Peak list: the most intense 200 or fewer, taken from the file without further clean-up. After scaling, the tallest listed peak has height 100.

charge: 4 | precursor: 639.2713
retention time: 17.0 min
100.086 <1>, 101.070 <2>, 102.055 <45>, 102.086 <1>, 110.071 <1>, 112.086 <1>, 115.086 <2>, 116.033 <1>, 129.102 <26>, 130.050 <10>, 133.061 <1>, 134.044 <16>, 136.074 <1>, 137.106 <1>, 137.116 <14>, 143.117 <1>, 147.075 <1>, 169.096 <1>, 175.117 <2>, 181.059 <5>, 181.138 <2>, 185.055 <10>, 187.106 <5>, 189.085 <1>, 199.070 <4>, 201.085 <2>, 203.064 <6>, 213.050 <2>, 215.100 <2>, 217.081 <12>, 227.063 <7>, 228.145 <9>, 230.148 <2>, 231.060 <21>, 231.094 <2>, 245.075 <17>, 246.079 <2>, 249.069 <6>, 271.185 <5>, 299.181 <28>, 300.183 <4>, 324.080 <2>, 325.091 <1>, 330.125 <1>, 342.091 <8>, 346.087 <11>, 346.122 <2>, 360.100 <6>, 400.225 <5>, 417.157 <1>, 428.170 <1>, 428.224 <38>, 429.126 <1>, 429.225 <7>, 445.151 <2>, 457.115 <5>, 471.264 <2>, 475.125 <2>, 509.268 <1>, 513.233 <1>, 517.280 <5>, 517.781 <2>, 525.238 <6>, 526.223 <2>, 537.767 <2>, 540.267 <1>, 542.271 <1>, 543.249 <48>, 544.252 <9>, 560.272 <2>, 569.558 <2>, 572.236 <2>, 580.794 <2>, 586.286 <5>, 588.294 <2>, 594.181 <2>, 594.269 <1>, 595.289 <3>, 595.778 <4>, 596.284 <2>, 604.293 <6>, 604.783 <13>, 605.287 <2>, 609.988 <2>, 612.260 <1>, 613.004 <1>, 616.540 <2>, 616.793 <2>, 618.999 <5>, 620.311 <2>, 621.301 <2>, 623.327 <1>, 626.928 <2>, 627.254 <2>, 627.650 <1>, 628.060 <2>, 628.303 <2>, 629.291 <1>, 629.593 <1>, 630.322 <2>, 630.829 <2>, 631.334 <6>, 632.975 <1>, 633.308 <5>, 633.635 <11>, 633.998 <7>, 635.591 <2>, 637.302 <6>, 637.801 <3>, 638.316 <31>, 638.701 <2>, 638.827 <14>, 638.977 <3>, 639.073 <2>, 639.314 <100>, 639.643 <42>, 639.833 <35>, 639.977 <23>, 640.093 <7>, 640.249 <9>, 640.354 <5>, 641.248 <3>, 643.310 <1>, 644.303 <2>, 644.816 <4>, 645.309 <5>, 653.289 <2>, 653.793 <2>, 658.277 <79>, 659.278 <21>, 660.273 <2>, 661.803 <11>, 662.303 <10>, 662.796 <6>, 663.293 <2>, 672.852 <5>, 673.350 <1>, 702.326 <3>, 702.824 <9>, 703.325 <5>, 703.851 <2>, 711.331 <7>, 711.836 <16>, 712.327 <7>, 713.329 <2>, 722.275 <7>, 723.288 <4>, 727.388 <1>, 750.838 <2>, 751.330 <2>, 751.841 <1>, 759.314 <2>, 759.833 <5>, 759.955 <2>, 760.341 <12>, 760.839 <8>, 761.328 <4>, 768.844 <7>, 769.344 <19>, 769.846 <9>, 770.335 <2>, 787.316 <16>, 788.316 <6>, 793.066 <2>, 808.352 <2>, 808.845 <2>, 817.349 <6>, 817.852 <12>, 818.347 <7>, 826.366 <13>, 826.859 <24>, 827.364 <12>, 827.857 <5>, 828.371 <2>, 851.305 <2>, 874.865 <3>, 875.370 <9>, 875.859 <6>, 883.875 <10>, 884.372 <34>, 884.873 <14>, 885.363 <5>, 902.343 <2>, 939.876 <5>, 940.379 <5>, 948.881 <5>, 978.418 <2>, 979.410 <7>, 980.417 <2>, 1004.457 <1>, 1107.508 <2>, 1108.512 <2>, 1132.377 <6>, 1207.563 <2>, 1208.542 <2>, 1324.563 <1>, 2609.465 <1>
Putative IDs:
  RAAEDDEDDDVDTKKQKTDEDD picked at isotope +1 [fairly high, 90%]
Mods: none
Share of listed intensity explained: 53%
Bond coverage: 16 of 21
Source protein: Prothymosin alpha (PTMA, P06454)
Location: 90-111
Precursor neutral mass: 2553.056 Da (M+1 peak)
Residues the ladder does not order: R1-A2, T13-K14, K15-Q16, T18-E20
Explained peaks: y1 +D = 134.044, y2 +D = 249.069, y5 +TDE = 594.181, y6 +K = 722.275, y8 +KQ = 978.418, y10 +TK = 1207.563, y10 2+ = 604.293, y11 2+ +D = 661.803, y12 2+ +V = 711.331, y13 2+ +D = 768.844, y14 2+ +D = 826.366, y15 2+ +D = 883.875, b2 +RA = 228.145, b3 +A = 299.181, b4 +E = 428.224, b5 +D = 543.249, b6 +D = 658.277, b7 +E = 787.316, b8 +D = 902.343, b10 +DD = 1132.377, y1-H2O = 116.033, y2-H2O = 231.060, y3-H2O = 360.100, y4-H2O = 475.125, y7-NH3 2+ = 417.157, y10-H2O 2+ = 595.289, y10-NH3 2+ = 595.778, y11-NH3 2+ = 653.289, y12-H2O 2+ = 702.326, y12-NH3 2+ = 702.824, y13-H2O 2+ = 759.833, y13-NH3 2+ = 760.341, y14-H2O 2+ = 817.349, y14-NH3 2+ = 817.852, y15-H2O 2+ = 874.865, y15-NH3 2+ = 875.370, y16-NH3 2+ = 939.876, b5-H2O = 525.238, b5-NH3 = 526.223, a3 = 271.185, a4 = 400.225, int(DV-CO) = 187.106, int(DT-CO) = 189.085, int(DT-H2O) = 199.070, int(AE) = 201.085, int(DV) = 215.100, int(DT) = 217.081, int(ED-H2O) = 227.063, int(TK) = 230.148, int(ED) = 245.075, int(DDV) = 330.125, int(DDD) = 346.087, int(TDE) = 346.122, int(DDDV) = 445.151, imm(Q) = 101.070, imm(E) = 102.055, imm(R-NH3) = 112.086, int(ED) isotope = 246.079, b3 isotope = 300.183, b4 isotope = 429.225, b5 isotope = 544.252, y10-NH3 2+ isotope = 596.284, y11-NH3 2+ isotope = 653.793, b6 isotope = 659.278, y11 2+ isotope = 662.303, y12-NH3 2+ isotope = 703.325, y12 2+ isotope = 711.836, y13-NH3 2+ isotope = 760.839, y13 2+ isotope = 769.344, y13 2+ 2nd isotope = 769.846, b7 isotope = 788.316, y14-NH3 2+ isotope = 818.347, y15 2+ isotope = 884.372, y15 2+ 2nd isotope = 884.873, y16-NH3 2+ isotope = 940.379

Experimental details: The sample derives from Homo sapiens. Sample conditions: material: cell lysate; method: SILAC, Q Exactive; silac pair: MCF-10A vs MCF-7. Peptides were fragmented with HCD.